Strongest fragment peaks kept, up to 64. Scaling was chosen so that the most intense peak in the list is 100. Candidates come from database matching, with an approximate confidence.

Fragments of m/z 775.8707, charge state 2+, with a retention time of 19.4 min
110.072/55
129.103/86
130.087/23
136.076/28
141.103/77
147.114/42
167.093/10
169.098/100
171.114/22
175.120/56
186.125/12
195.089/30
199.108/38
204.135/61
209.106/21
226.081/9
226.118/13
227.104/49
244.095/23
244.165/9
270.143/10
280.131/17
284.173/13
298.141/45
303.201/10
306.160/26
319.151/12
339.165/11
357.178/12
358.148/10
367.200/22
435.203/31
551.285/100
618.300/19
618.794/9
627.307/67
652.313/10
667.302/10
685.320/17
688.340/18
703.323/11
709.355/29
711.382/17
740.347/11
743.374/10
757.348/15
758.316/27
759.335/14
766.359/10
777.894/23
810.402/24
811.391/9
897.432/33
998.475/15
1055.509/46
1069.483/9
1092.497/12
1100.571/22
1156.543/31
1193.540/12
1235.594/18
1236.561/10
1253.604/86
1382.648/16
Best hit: APEPTGTSTGTPSYGK
Reliability: 0.99
Chemical formula: C66H103N17O26
Monoisotopic mass: 1549.7260 Da
Cleavages seen: 12 of 15
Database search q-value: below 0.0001
Measured neutral mass: 1549.727 Da
Peak assignments: 147.114 is y1; 204.135 is y2; 367.200 is y3; 551.285 is y5; 709.355 is y7; 810.402 is y8; 897.432 is y9; 998.475 is y10; 1055.509 is y11; 1156.543 is y12; 1253.604 is y13; 627.307 is y13^2; 1382.648 is y14; 169.098 is b2; 298.141 is b3; 129.103 is y1-H2O; 130.087 is y1-NH3; 186.125 is y2-H2O; 1235.594 is y13-H2O; 618.300 is y13-H2O^2; 618.794 is y13-NH3^2; 280.131 is b3-H2O; 141.103 is a2; 270.143 is a3; 171.114 is internal PT-CO; 199.108 is internal PT; 227.104 is internal PE; 357.178 is internal PTGT; 136.076 is immonium Y

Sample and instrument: Proteins were digested with trypsin. The peptide ions were fragmented by HCD.